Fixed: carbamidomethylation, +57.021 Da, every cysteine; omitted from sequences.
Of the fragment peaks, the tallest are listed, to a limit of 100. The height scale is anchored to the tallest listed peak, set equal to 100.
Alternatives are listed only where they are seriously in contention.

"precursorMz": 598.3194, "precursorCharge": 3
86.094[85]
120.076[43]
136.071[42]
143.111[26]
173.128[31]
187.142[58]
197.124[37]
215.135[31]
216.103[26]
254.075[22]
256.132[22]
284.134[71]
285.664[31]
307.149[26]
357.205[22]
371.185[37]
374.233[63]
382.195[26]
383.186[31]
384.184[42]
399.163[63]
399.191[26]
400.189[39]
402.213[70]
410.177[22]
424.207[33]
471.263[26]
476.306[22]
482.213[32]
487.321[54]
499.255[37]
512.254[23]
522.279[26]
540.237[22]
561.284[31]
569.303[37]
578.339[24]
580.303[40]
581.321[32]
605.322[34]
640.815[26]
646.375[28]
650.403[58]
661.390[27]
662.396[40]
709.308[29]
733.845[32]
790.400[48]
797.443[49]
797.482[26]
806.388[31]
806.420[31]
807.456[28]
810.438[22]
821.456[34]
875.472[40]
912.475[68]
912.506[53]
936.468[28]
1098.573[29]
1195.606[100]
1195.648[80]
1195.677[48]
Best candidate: VSSQPVPWDFYINLK
Confidence: secure
Modifications: none | Theoretical neutral mass: 1791.9196 Da | Precursor mass error: +9.4 ppm | Intensity explained: 29% | Cleavages seen: 7 of 14 | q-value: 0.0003 | Observed mass: 1791.936 Da
Assignments: imm L/I = 86.094 | b3-H2O = 256.132 | y3-NH3 = 357.205 | y3 = 374.233 | b4-H2O = 384.184 | int(PWD) = 399.163 | b5-NH3 = 482.213 | y4 = 487.321 | b5 = 499.255 | b6-H2O = 580.303 | y6 = 797.443 | y7 = 912.475 | y8 = 1098.573 | y9 = 1195.606

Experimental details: Sample source (organism): Homo sapiens. Recorded for this sample: strain: 414C2 induced pluripotent stem cell line; material: cells. Proteins were cut into peptides with trypsin. MS/MS acquired on TripleTOF 5600.